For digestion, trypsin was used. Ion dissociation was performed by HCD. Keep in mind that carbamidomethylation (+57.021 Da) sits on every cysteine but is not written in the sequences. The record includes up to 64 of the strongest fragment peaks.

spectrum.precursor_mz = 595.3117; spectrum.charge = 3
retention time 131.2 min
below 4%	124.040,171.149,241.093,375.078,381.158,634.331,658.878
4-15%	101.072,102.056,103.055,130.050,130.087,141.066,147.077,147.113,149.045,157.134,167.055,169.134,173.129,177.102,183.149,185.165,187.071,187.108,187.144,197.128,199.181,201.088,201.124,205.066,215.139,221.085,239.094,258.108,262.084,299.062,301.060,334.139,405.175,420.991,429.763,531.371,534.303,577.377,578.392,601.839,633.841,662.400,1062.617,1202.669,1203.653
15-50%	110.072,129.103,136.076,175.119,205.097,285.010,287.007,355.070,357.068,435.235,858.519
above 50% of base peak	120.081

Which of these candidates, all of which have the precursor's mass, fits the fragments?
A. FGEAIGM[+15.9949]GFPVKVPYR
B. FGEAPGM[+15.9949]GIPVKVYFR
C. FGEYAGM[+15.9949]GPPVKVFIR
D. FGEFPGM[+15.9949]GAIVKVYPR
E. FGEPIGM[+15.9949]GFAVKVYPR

FGEAIGM[+15.9949]GFPVKVPYR, listed as A.

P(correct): 99%
Fragment ions: 175.119 = y1; 435.235 = y3; 534.303 = y4; 662.400 = y5; 858.519 = y7; 429.763 = y7^2; 1062.617 = y9; 633.841 = y11^2; 205.097 = b2; 334.139 = b3; 405.175 = b4; 1202.669 = y11-CH4SO; 601.839 = y11-CH4SO^2; 177.102 = a2; 169.134 = PV-CO internal; 187.071 = GE internal; 197.128 = PV internal; 201.088 = EA internal; 258.108 = GEA internal; 262.084 = GM[+15.9949]G internal; 102.056 = E immonium; 120.081 = F immonium; 136.076 = Y immonium